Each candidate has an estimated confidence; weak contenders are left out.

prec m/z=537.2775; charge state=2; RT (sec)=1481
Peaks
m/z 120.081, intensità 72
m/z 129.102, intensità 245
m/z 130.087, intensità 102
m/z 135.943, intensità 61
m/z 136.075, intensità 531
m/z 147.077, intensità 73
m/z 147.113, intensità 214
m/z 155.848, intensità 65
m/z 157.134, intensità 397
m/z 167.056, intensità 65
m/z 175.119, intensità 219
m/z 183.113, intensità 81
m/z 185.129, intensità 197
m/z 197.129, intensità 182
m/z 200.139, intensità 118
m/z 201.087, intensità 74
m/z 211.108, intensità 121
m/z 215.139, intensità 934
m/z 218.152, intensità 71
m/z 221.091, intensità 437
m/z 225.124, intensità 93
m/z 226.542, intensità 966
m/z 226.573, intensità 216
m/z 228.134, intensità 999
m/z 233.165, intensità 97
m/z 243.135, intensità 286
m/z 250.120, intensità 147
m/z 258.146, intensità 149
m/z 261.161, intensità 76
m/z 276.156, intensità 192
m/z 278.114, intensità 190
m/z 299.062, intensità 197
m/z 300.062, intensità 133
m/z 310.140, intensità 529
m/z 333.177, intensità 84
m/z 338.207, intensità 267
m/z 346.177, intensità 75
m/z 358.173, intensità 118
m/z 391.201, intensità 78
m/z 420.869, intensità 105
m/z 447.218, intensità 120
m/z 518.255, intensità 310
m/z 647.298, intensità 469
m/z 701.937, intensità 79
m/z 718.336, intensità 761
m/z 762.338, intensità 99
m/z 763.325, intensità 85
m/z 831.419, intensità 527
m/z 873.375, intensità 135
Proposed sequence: ELLAEANGEK
Posterior probability: 99%
Molecular formula: C45H76N12O18
Mass error: +0.4 ppm
Share of listed intensity explained: 40%
Bonds covered: 8 of 9
Stretches of unproven order: E1-L2
Assignments: [(215.139, "a2"), (718.336, "y7"), (831.419, "y8"), (647.298, "y6"), (518.255, "y5"), (243.135, "b2"), (338.207, "b3-H2O"), (129.102, "y1-H2O"), (147.113, "y1"), (276.156, "y2"), (258.146, "y2-H2O"), (447.218, "y4"), (130.087, "y1-NH3"), (225.124, "b2-H2O"), (333.177, "y3")]

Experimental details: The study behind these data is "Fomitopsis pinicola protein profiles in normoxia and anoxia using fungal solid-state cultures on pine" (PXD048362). The sample derives from Fomitopsis pinicola. The protein sample was treated with trypsin for digestion. The mass spectrometer was Orbitrap Exploris 480.